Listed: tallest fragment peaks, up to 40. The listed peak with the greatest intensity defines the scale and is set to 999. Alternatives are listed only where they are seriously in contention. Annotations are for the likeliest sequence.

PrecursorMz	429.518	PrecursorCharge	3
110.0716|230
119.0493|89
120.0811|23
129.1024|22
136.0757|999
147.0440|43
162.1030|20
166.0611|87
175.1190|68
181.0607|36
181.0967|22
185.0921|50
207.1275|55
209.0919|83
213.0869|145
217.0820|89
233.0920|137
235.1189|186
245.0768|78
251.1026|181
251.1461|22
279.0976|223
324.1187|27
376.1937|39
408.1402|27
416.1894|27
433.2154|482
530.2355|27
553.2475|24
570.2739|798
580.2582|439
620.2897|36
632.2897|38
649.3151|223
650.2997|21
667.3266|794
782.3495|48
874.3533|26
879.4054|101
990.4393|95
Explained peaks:
- 110.0716: immonium H
- 136.0757: immonium Y
- 175.1190: y1
- 185.0921: int. PD-CO
- 213.0869: int. PD
- 217.0820: int. DE-CO
- 235.1189: int. PH
- 245.0768: int. DE
- 251.1026: a2
- 279.0976: b2
- 376.1937: y3
- 408.1402: b3
- 416.1894: y4-NH3
- 433.2154: y4
- 553.2475: y5-NH3
- 570.2739: y5
- 649.3151: y6-H2O
- 650.2997: y6-NH3
- 667.3266: y6
- 782.3495: y7
- 879.4054: y8
- 990.4393: y9-H2O
First choice: YDEPDPHGSNR 0.99
Molecular formula: C53H75N17O21; Backbone bonds with an ion: 8 of 10; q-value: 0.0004; Precursor neutral mass: 1285.532 Da; Order not fixed by the main ion series: Y1-D2, S9-N10

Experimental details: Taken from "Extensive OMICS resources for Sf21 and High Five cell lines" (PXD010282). Organisms in this study: Spodoptera frugiperda and Trichoplusia ni. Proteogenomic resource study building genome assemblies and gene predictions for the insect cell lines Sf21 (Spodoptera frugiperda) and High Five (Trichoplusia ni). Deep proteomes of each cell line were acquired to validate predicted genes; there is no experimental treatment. The sample: strain: Sf21; material: cells; extract: tryptic peptides, high pH reversed-phase prefractionated; method: MaxQuant Andromeda peak list, HCD FTMS. Protease for the digest: trypsin. Multiply charged fragments may be listed at their singly charged m/z, since the data were charge-deconvoluted.